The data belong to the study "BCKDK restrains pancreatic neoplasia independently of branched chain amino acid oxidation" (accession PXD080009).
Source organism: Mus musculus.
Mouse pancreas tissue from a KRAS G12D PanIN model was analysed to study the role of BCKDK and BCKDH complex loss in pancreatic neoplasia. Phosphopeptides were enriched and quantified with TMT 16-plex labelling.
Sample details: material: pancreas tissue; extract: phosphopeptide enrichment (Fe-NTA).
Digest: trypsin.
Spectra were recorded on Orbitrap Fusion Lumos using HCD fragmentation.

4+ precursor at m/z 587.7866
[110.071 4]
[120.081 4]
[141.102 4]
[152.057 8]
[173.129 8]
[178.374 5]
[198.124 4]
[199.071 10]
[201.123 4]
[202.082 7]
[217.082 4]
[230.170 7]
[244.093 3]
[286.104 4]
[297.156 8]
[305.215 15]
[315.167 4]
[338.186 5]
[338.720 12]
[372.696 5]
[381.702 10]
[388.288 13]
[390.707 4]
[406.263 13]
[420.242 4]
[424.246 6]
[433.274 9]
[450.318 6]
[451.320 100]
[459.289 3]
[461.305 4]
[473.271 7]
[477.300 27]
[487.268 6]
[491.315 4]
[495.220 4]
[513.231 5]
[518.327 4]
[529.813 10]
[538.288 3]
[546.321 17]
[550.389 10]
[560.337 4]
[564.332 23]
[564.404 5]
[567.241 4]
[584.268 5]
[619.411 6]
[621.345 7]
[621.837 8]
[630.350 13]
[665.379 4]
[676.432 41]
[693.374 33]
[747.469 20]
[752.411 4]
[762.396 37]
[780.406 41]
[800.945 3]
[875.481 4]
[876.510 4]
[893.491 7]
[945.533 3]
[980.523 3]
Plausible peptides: {"[TMTpro]-TASESISNLS[Phospho]EAGS[Phospho]VK[TMTpro]": 0.90, "[TMTpro]-TASESIS[Phospho]NLSEAGS[Phospho]VK[TMTpro]": 0.10}
These differ only in where the modification sits.
Modified residues: a TMTpro tag on the N-terminus, phosphorylation on S10, phosphorylation on S14 and a TMTpro tag on K16; Monoisotopic mass: 2347.1206 Da; Precursor error: -1.4 ppm; Explained intensity: 69%; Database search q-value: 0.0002; Protein's organism: Mus musculus
Identified fragments (top candidate): 451.320 y1, 550.389 y2, 406.263 b1, 477.300 b2, 564.332 b3, 693.374 b4, 780.406 b5, 893.491 b6, 980.523 b7, 619.411 y3-H3PO4, 676.432 y4-H3PO4, 338.720 y4-H3PO4²⁺, 747.469 y5-H3PO4, 876.510 y6-H3PO4, 459.289 b2-H2O, 546.321 b3-H2O, 762.396 b5-H2O, 875.481 b6-H2O, 665.379 a4, 752.411 a5, 173.129 internal SI-CO, 199.071 internal SE-H2O, 201.123 internal SI, 202.082 internal SN, 217.082 internal SE, 297.156 internal ISN-H2O, 315.167 internal ISN, 305.215 cleaved tag